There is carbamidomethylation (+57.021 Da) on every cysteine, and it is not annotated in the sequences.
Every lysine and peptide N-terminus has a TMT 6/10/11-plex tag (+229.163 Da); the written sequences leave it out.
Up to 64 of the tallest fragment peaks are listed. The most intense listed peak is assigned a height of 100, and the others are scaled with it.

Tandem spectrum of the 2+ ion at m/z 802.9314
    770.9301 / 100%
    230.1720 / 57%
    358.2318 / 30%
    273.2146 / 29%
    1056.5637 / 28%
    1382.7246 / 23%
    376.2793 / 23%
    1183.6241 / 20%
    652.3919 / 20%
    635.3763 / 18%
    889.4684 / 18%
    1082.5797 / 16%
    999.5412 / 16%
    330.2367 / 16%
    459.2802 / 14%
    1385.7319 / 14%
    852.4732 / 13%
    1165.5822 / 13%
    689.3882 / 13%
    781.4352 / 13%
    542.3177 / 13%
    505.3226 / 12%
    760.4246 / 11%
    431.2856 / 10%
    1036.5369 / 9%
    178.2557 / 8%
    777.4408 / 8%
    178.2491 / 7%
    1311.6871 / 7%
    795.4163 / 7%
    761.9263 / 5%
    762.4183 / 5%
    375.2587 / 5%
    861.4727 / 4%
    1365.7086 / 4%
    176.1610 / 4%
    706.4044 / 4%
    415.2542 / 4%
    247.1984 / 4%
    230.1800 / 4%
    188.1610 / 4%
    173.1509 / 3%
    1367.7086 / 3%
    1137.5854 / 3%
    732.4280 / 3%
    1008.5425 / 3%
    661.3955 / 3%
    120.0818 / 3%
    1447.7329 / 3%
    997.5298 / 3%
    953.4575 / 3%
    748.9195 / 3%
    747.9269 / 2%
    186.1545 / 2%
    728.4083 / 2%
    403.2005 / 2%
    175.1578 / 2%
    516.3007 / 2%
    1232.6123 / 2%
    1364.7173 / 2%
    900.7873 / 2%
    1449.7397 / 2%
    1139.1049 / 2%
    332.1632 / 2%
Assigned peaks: imm(F) at 120.08; intact tag at 230.17; a1 at 330.24; b1 at 358.23; y1 at 376.28; a2 at 431.29; b2 at 459.28; y2 at 505.32; b3-CH4SO at 542.32; y3 at 652.39; b4-CH4SO at 689.39; b5-CH4SO at 760.42; precursor-CH4SO^2 at 770.93; y4 at 781.44; y5 at 852.47; b6-CH4SO at 889.47; y6 at 999.54; b7-CH4SO at 1036.54; y7-CH4SO at 1082.58; b8-CH4SO at 1165.58; y8-CH4SO at 1183.62
First choice: QTM[Oxidation]FAEFEK (99%)
Modifications: oxidation on M3; Formula: C67[13C]8H115N13[15N]2O21S; Precursor mass error: +10.0 ppm; Intensity explained: 64%; Bonds covered: 8 of 8; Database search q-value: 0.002; Observed mass: 1603.848 Da

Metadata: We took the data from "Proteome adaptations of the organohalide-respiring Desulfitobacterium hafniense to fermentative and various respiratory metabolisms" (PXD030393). Sample species: Desulfitobacterium hafniense DCB-2. Recorded for this sample: strain: DCB-2; material: cells; extract: OFF-Gel peptide fraction; fraction: 03. The peptides result from digestion with trypsin. Setup: Orbitrap Fusion Lumos, HCD.